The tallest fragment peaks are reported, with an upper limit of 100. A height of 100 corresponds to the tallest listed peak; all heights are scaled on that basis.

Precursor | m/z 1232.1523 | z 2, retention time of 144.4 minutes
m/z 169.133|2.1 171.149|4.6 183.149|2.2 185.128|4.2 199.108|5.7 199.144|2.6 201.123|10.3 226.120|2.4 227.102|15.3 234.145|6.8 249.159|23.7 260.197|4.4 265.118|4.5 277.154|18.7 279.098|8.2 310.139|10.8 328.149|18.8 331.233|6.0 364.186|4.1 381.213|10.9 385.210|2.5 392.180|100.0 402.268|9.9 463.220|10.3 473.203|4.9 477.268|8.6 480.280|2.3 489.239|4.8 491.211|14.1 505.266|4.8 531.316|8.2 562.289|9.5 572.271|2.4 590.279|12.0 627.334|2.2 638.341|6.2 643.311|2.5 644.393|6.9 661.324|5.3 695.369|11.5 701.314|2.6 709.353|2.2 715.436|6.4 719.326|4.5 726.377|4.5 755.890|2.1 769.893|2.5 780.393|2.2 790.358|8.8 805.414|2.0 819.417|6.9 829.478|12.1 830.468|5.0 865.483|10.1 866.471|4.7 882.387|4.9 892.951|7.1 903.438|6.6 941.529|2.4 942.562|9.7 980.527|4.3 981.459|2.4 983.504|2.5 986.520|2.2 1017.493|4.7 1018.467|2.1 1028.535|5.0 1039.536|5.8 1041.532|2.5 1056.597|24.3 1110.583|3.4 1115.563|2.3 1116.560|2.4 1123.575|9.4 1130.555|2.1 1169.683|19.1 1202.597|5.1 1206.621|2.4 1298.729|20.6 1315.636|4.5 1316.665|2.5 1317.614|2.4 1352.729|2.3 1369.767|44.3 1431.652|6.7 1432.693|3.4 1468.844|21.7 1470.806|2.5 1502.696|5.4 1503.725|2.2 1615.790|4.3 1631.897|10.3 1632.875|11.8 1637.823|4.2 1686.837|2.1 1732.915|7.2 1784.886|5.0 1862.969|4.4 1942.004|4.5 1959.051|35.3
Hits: {"LYDIPETYVAELNLNALEAALK": "almost certain"}
Chemical formula: C113H179N25O36; Share of listed intensity explained: 64%; Organism: Streptococcus mutans; Order taken from the database: L1-Y2, P5-E6, L21-K22
Ion assignments: 260.197 -> y2 +LK | 331.233 -> y3 +A | 402.268 -> y4 +A | 531.316 -> y5 +E | 644.393 -> y6 +L | 715.436 -> y7 +A | 829.478 -> y8 +N | 942.562 -> y9 +L | 1056.597 -> y10 +N | 1169.683 -> y11 +L | 1298.729 -> y12 +E | 1369.767 -> y13 +A | 1468.844 -> y14 +V | 1631.897 -> y15 +Y | 1732.915 -> y16 +T | 1959.051 -> y18 +PE | 277.154 -> b2 +LY | 392.180 -> b3 +D | 505.266 -> b4 +I | 1352.729 -> y13-NH3 | 1942.004 -> y18-NH3 | 1503.725 -> b13-H2O | 249.159 -> a2 | 364.186 -> a3 | 477.268 -> a4 | 185.128 -> AL internal | 199.108 -> PE-CO internal | 227.102 -> PE internal | 265.118 -> TY internal | 279.098 -> YD internal | 310.139 -> PET-H2O internal | 328.149 -> PET internal | 385.210 -> ALEA internal | 463.220 -> YVAE internal | 491.211 -> PETY internal | 590.279 -> PETYV internal

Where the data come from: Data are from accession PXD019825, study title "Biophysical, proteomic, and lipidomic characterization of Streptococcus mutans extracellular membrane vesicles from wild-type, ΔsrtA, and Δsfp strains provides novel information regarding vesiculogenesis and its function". Source organism: Streptococcus mutans serotype C. Experimental condition: material: cytoplasmic membrane; medium: Terleckyj defined medium; genotype: srtA deletion. Digestion was done with trypsin. The measurements were made on Q Exactive HF.